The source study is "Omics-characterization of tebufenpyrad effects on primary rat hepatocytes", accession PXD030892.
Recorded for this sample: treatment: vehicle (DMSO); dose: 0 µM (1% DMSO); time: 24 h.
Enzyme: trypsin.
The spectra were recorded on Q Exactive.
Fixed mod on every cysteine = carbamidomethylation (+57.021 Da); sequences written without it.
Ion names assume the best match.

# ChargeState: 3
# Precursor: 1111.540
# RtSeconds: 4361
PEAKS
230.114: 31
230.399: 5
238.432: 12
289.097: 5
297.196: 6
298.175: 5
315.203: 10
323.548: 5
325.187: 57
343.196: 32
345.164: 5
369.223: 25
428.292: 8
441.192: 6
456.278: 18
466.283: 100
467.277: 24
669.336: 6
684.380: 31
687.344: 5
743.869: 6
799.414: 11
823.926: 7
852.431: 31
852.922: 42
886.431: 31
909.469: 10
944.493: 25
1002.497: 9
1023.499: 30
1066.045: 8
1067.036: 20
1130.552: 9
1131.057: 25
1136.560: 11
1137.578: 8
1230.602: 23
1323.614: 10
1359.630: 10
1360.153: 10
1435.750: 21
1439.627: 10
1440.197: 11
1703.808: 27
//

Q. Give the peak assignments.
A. 230.114 [b3], 315.203 [a4], 325.187 [b4-H2O], 343.196 [b4], 369.223 [y3], 456.278 [b5], 466.283 [y4], 669.336 [b7-H2O], 684.380 [y6], 687.344 [b7], 799.414 [y7], 823.926 [y15 2+], 852.431 [y16 2+], 886.431 [y8], 944.493 [y18 2+], 1023.499 [y9], 1066.045 [y21 2+], 1130.552 [y22 2+], 1131.057 [y22 2+ iso1], 1230.602 [y24 2+], 1323.614 [y25 2+]

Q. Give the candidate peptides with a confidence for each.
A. GATLICAWAEEGADALGPDGQLLHSDAFPPPR (99%)

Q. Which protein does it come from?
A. Ketohexokinase (Khk, Q02974), residues 218 to 249; number of other genes with the same peptide: 1.